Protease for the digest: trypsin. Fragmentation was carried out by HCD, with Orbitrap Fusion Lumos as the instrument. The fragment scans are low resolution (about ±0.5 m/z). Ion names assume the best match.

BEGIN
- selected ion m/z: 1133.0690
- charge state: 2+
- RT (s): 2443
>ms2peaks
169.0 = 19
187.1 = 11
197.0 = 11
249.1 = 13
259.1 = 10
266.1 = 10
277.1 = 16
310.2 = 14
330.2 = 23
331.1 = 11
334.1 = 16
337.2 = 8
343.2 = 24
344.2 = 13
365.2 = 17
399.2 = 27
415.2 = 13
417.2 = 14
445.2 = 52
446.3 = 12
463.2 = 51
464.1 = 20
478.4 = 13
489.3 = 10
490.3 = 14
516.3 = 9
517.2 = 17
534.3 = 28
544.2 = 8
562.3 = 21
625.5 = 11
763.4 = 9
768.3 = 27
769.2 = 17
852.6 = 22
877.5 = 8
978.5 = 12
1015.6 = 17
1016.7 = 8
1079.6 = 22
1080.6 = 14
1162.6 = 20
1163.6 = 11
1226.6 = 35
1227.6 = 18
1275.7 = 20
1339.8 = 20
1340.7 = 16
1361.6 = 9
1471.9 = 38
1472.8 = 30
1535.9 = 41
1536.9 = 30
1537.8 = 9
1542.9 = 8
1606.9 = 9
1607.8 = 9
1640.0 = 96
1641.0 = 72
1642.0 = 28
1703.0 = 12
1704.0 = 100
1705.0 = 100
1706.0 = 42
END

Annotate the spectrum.
y3+ +PVK 343.2, y4+ +M(ox) 490.3, y6+ +C(cam)I 763.4, y7+ +N 877.5, y8+ +T 978.5, y9+ +T 1079.6, y10+ +F 1226.6, y11+ +L 1339.8, y13+ +PV 1535.9, y14+ +A 1606.9, y15+ +P 1704.0, y15++ 852.6, b2+ +EF 277.1, b4+ +AD 463.2, b5+ +V 562.3, b2-H2O+ 259.1, b3-H2O+ 330.2, b4-H2O+ 445.2, b5-H2O+ 544.2, a2+ 249.1, a5+ 534.3, b4-H2O+ iso1 446.3, b4+ iso1 464.1, y9+ iso1 1080.6, y10+ iso1 1227.6, y11+ iso1 1340.7, y13+ iso1 1536.9, y14+ iso1 1607.8, y15+ iso1 1705.0

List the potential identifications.
EFADVPAPVLFTTNC(cam)IM(ox)PVK
Reliability: 0.99

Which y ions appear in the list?
y3, y4, y6, y7, y8, y9, y10, y11, y13, y14 and y15.